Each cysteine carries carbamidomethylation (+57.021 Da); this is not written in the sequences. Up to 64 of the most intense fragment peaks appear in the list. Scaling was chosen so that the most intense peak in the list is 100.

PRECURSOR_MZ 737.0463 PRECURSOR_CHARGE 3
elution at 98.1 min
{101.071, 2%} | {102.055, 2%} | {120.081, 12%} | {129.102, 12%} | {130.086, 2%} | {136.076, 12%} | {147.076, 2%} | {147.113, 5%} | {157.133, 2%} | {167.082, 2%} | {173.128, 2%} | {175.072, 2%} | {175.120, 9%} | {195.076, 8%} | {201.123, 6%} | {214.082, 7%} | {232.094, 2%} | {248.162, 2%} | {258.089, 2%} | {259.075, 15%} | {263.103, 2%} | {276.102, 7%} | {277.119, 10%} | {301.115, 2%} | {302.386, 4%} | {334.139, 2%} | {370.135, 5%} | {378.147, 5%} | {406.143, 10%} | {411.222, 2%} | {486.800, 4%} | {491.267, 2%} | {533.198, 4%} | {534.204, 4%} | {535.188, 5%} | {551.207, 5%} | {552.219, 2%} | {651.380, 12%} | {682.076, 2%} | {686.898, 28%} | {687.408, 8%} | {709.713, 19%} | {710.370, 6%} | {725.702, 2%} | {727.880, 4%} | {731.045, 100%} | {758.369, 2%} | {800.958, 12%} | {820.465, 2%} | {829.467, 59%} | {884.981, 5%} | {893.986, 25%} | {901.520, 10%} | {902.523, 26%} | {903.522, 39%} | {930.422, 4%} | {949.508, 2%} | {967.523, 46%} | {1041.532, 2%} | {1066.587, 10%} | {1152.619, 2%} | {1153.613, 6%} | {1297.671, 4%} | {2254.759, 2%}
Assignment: QM[Oxidation]FEGEVASLEALRSTGLVR (0.90)
PTMs: oxidation on M2; Chemical formula: C94H157N27O32S; Monoisotopic mass: 2208.1209 Da; Precursor mass error: -1.7 ppm; Protein: Fructosamine-3-kinase (FN3K, Q9H479); Observed mass: 2208.117 Da; Stretches of unproven order: Q1-M2, E6-V7, S9-E11, A12-V19
Labelled peaks: parent-H2O^3+ = 731.045, y16^2+ = 829.467, y18^2+ = 967.523, y13^2+ = 686.898, y17^2+ = 893.986, b2-NH3 = 259.075, y12^2+ = 651.380, y15^2+ = 800.958, imm. F = 120.081, int. FE = 277.119, b3-NH3 = 406.143, y1 = 175.120, b2 = 276.102, int. SL = 201.123, y17-H2O^2+ = 884.981, b4-NH3 = 535.188, y9^2+ = 486.800, b4-H2O = 534.204, y16-H2O^2+ = 820.465, int. SL-CO = 173.128, a1 = 101.071, int. FEG = 334.139, b4 = 552.219, imm. E = 102.055, b2-H2O = 258.089

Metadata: Species sampled: Homo sapiens. Proteolysis was carried out with trypsin. Frag. method: HCD.